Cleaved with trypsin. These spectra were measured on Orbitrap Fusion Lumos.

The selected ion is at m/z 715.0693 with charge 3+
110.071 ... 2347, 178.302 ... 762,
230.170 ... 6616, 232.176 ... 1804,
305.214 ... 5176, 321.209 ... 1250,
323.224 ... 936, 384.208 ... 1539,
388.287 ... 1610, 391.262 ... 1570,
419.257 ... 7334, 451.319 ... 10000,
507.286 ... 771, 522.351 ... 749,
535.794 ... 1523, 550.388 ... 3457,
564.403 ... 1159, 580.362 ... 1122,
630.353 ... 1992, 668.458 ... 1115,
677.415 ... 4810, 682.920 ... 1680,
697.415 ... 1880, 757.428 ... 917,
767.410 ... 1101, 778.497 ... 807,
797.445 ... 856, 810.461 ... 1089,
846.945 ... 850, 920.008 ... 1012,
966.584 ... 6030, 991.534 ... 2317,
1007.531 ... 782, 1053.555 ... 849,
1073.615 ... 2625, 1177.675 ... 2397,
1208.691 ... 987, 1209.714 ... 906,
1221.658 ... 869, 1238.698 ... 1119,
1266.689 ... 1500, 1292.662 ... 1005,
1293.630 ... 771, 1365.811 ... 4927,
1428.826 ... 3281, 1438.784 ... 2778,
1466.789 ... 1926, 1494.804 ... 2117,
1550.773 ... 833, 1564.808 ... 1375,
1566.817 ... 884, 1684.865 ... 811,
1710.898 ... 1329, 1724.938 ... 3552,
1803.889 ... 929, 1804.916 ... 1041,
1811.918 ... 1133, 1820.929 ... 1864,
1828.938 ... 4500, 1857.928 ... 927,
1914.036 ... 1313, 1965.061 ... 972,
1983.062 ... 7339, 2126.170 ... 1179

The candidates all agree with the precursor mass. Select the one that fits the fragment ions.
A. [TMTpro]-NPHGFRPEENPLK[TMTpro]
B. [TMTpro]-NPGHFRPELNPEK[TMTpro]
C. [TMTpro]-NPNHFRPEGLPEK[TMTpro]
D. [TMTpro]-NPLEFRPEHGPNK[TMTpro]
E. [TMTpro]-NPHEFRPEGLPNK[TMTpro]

Option: C; peptide: [TMTpro]-NPNHFRPEGLPEK[TMTpro].

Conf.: firm
Fragment matches: 110.071 is immonium H | 305.214 is intact tag | 384.208 is b4 2+ | 391.262 is a1 | 419.257 is b1 | 451.319 is y1 | 535.794 is b6 2+ | 580.362 is y2 | 630.353 is b3 | 677.415 is y3 | 757.428 is y10 2+ | 767.410 is b4 | 846.945 is b12 2+ | 1053.555 is b6-NH3 | 1073.615 is y7 | 1438.784 is a10 | 1466.789 is b10 | 1724.938 is y12